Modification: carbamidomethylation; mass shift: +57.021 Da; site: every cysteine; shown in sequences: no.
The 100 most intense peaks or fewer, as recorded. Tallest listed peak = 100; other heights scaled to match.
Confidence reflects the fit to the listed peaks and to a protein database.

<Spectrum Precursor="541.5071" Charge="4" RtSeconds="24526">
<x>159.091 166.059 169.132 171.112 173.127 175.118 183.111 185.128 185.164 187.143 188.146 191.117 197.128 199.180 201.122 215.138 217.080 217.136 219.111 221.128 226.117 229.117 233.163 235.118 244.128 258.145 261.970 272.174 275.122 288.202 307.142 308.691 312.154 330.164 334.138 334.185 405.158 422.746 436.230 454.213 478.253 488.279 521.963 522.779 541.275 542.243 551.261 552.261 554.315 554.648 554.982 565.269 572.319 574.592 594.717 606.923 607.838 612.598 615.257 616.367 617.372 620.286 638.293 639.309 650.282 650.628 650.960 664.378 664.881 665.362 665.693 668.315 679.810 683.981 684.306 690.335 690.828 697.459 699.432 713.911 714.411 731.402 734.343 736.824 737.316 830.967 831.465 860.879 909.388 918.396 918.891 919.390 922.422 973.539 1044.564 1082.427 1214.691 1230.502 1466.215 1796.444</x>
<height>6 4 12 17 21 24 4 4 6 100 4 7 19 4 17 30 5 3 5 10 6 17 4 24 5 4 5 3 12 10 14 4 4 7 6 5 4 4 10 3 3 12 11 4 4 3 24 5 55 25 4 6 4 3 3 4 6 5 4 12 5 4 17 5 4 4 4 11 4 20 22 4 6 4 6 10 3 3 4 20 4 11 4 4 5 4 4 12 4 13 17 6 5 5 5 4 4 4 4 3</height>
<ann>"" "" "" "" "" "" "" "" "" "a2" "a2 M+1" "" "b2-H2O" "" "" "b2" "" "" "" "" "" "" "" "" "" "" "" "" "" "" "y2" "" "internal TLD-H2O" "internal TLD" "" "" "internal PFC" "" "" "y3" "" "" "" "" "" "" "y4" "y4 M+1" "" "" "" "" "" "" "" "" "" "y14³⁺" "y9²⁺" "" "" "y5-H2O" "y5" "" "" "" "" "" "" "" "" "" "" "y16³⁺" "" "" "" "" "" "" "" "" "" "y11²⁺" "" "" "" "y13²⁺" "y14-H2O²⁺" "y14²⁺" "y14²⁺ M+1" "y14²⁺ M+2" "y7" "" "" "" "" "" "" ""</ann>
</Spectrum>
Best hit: ITLDTFDKFCFHSPFCK
Confidence in the match: 99%
PTMs: only the fixed ones
Share of listed intensity explained: 33%
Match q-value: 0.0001
Measured neutral mass: 2161.999 Da

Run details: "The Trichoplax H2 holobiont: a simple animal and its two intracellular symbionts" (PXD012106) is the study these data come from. The sample was prepared from Trichoplax sp. H2. For digestion, trypsin was used. MS/MS on Q Exactive, fragmentation by HCD.